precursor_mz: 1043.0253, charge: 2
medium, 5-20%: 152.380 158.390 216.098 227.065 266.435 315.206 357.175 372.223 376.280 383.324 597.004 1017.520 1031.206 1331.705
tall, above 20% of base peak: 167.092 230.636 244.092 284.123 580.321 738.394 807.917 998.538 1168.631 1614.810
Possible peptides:
  DQLNPGEYGLFLGTAH(+57.02)PAK, 60%
Measured neutral mass: 2084.036 Da
Peak assignments:
  216.10 a2
  227.07 b2-NH3
  244.09 b2
  284.12 int(PGE)
  315.21 y3
  357.18 b3
  580.32 y5
  738.39 y7
  807.92 y15 2+
  998.54 y9
  1168.63 y11
  1331.71 y12
  1614.81 y15

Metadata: Taxonomy: Escherichia coli. Digestion was done with trypsin. Instrument: Q Exactive, HCD.